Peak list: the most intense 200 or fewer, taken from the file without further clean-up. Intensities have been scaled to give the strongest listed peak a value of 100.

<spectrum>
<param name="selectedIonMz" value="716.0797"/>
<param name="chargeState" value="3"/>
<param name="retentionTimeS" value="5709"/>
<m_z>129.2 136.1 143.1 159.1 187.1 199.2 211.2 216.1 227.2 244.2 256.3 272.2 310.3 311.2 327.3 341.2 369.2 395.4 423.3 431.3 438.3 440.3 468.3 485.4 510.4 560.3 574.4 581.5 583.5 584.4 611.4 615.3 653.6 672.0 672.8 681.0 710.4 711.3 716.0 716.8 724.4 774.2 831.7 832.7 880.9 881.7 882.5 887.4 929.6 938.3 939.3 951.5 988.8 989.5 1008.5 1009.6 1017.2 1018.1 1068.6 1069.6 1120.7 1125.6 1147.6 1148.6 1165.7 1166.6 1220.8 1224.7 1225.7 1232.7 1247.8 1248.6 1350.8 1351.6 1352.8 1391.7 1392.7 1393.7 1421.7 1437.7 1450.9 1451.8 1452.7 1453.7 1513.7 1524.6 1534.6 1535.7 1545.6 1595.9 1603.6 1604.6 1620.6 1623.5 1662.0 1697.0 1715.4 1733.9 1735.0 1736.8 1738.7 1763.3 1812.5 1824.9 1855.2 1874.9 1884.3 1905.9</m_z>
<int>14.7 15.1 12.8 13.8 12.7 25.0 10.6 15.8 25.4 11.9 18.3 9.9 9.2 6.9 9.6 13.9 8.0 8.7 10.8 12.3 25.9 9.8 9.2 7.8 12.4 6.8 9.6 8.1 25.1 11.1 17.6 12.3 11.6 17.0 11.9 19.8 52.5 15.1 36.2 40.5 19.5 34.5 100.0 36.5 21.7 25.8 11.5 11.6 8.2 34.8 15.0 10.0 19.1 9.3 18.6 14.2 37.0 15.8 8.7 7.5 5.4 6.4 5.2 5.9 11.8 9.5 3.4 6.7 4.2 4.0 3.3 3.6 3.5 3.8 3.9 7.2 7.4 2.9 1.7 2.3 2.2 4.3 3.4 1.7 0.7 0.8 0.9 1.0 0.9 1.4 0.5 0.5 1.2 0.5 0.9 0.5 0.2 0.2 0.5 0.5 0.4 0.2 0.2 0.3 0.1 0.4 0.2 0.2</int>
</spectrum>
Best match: LGTNVDSVLQAVIERIPPPK
Estimated probability: 0.99
Modified residues: none
Molecular formula: C96H164N26O29
Precursor error: +0.7 ppm
Matched intensity: 40%
Bond coverage: 13 of 19
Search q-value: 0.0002
Taxon: Mus musculus
Residues the ladder does not order: S7-V8, A11-R15, P19-K20
Explained peaks:
244.2,y2 +PK
341.2,y3 +P
438.3,y4 +P
560.3,y10++
1247.8,y11 +Q
681.0,y12++ +L
774.2,y14++ +SV
1662.0,y15 +D
831.7,y15++
880.9,y16++ +V
938.3,y17++ +N
988.8,y18++ +T
1017.2,y19++ +G
272.2,b3 +LGT
485.4,b5 +NV
1595.9,b15
129.2,y1-H2O
227.2,y2-NH3
672.0,y12-H2O++
369.2,b4-NH3
468.3,b5-NH3
143.1,a2
710.4,precursor-H2O+++

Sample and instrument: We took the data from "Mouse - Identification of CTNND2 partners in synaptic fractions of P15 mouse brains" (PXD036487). Derived from Mus musculus. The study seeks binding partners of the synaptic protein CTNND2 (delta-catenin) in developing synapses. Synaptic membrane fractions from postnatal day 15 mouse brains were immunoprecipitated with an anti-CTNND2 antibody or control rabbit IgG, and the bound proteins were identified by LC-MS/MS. Recorded for this sample: strain: Swiss; material: brain synaptic membrane fraction; time: postnatal day 15. The protease here was trypsin. Fragmentation was carried out by HCD, with Orbitrap Fusion as the instrument. Expect fragment mass errors of up to 0.5 m/z.